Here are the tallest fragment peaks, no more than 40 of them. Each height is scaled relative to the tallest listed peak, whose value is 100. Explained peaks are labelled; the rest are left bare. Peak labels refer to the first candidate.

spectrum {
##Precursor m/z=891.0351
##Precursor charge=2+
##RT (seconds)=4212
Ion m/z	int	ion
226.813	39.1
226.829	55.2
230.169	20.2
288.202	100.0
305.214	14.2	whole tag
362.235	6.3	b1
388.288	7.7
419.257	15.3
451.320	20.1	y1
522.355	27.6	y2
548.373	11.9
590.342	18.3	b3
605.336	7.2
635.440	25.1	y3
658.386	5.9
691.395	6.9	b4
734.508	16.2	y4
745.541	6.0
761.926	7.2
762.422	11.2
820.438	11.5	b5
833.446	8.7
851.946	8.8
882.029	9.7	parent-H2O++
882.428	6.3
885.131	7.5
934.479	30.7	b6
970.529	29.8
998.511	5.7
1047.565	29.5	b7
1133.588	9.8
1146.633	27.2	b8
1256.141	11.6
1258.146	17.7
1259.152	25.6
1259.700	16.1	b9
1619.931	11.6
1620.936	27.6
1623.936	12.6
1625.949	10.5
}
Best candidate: [TMTpro]-GLDTENIVIAK[TMTpro]
Estimated confidence: 0.99
Formula: C67[13C]14H139N15[15N]4O24; Mass error: -2.0 ppm; Explained intensity: 35%; Source protein: Thioesterase putative domain-containing protein (B9G79_07535, A0A1Z3N7H1); Position in protein: 75-85; Residues whose order the peaks leave open: L2-D3

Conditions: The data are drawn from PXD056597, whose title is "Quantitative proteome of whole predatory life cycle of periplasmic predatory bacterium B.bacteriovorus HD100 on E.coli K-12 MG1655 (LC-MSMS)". The sample derives from Bdellovibrio bacteriovorus HD100. The sample: strain: HD100 and K-12 MG1655; material: cell pellet; genotype: wild type; medium: Ca/HEPES buffer. Peptides were produced with trypsin as the protease. The peptides were measured on Orbitrap Fusion Lumos.